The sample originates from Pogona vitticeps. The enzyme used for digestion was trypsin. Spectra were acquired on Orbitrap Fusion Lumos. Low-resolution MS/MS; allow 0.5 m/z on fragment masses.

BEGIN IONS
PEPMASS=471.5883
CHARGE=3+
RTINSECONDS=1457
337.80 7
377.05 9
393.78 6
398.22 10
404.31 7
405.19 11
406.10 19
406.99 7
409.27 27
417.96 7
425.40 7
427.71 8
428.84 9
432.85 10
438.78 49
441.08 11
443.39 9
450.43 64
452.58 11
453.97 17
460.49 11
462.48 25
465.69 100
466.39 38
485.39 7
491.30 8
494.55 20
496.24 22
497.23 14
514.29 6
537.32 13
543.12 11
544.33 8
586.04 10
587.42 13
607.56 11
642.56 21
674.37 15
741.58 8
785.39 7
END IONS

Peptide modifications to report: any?
No, none to report.

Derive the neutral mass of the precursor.
The m/z less the proton mass (1.00728), all multiplied by 3, is 1411.743 Da.

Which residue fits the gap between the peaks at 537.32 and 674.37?
Gap of 137.05 observed, consistent with residue mass 137.06 for histidine (H).

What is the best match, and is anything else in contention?
QAKADPQHKPHR
Confidence: firm, 99%

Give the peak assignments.
y_5²⁺ (337.80); y_3 (409.27); b_8²⁺ (438.78); y_7²⁺ (450.43); precursor-H2O³⁺ (465.69); b_5-H2O (496.24); b_5 (514.29); y_4 (537.32); y_10²⁺ (607.56); y_5 (674.37); y_6-NH3 (785.39)

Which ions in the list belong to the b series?
b5 and b8.

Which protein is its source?
Atypical kinase COQ8A, mitochondrial (COQ8A, A0A6J0UWB3), residues 184 to 195.